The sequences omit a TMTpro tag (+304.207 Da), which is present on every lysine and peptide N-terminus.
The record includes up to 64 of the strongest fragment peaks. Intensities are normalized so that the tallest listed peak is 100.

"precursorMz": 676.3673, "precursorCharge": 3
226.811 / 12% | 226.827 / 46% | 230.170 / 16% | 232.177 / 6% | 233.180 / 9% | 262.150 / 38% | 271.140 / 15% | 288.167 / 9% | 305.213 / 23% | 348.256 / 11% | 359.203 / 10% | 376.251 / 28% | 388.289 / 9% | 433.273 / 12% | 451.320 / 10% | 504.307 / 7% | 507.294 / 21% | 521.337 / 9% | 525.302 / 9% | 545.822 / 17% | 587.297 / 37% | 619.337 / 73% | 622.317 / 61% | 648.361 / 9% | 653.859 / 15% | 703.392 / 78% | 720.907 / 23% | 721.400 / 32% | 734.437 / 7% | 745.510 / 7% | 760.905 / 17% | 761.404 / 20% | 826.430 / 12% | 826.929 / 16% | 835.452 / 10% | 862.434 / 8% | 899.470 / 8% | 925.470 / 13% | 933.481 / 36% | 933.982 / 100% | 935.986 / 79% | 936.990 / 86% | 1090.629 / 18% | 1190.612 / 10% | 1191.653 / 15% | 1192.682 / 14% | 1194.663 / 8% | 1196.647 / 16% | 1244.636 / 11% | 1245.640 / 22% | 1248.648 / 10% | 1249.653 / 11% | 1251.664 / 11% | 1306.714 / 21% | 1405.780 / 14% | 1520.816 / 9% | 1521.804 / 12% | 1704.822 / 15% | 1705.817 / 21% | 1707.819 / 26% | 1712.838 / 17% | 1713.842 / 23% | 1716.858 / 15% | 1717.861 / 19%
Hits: {"AMN[Deamidated]VSEAKPMAP[Oxidation]R": "99%"}
Mods: deamidation on N3 and oxidation on P12; Molecular formula: C74[13C]14H149N19[15N]4O26S2; Share of listed intensity explained: 34%; Protein: Putative RNA-binding protein (rbpA, Q6MN64); Taxon: Bdellovibrio bacteriovorus; Measured neutral mass: 2026.080 Da; Order taken from the database: S5-E6, A7-K8, P9-M10, P12-R13
Marked peaks:
226.811 / 12% = n/a | 226.827 / 46% = n/a | 230.170 / 16% = n/a | 232.177 / 6% = n/a | 233.180 / 9% = n/a | 262.150 / 38% = n/a | 271.140 / 15% = y2-NH3 | 288.167 / 9% = y2 | 305.213 / 23% = tag ion | 348.256 / 11% = a1 | 359.203 / 10% = y3 | 376.251 / 28% = b1 | 388.289 / 9% = n/a | 433.273 / 12% = n/a | 451.320 / 10% = n/a | 504.307 / 7% = n/a | 507.294 / 21% = b2 | 521.337 / 9% = n/a | 525.302 / 9% = n/a | 545.822 / 17% = y7^2 | 587.297 / 37% = y5 | 619.337 / 73% = n/a | 622.317 / 61% = b3 | 648.361 / 9% = n/a | 653.859 / 15% = y9^2 | 703.392 / 78% = y10^2 | 720.907 / 23% = b8^2 | 721.400 / 32% = n/a | 734.437 / 7% = n/a | 745.510 / 7% = n/a | 760.905 / 17% = y11^2 | 761.404 / 20% = y11^2 13C | 826.430 / 12% = y12^2 | 826.929 / 16% = y12^2 13C | 835.452 / 10% = n/a | 862.434 / 8% = n/a | 899.470 / 8% = n/a | 925.470 / 13% = n/a | 933.481 / 36% = n/a | 933.982 / 100% = n/a | 935.986 / 79% = n/a | 936.990 / 86% = n/a | 1090.629 / 18% = y7 | 1190.612 / 10% = n/a | 1191.653 / 15% = n/a | 1192.682 / 14% = n/a | 1194.663 / 8% = n/a | 1196.647 / 16% = n/a | 1244.636 / 11% = n/a | 1245.640 / 22% = n/a | 1248.648 / 10% = n/a | 1249.653 / 11% = n/a | 1251.664 / 11% = n/a | 1306.714 / 21% = y9 | 1405.780 / 14% = y10 | 1520.816 / 9% = y11 | 1521.804 / 12% = n/a | 1704.822 / 15% = n/a | 1705.817 / 21% = n/a | 1707.819 / 26% = n/a | 1712.838 / 17% = n/a | 1713.842 / 23% = n/a | 1716.858 / 15% = n/a | 1717.861 / 19% = n/a

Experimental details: The digestion used trypsin. MS used: Orbitrap Fusion Lumos.